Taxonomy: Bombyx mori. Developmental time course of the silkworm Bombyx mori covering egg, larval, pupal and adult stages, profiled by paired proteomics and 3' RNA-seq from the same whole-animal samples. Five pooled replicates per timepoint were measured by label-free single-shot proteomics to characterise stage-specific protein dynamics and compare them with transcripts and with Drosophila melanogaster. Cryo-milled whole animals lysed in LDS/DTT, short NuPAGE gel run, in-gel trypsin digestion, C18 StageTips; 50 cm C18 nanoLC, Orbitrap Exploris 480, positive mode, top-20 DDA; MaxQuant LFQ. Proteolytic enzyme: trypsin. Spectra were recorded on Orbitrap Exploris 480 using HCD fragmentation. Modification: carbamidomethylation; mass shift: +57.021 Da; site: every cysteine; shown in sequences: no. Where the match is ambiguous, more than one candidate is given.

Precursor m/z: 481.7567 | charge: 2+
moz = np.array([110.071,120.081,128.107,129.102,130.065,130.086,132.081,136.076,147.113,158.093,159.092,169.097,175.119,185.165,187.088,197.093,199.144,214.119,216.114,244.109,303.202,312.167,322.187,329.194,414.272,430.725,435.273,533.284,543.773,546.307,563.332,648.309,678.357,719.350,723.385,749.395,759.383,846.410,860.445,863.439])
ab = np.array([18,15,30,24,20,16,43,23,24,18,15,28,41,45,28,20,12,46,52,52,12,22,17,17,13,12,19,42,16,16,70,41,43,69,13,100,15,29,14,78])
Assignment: VNADQLFR (prob. 0.99)
Mods: none; Calculated monoisotopic mass: 961.4981 Da; Precursor error: +0.7 ppm; Intensity explained: 42%; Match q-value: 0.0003
Labelled peaks:
- y6, 749.395
- y7, 863.439
- y4, 563.332
- b2, 214.119
- y5, 678.357
- y1, 175.119
- y7-17, 846.410
- b2-17, 197.093
- y3, 435.273
- y1-17, 158.093
- y2, 322.187
- y4-17, 546.307
- Imm-F, 120.081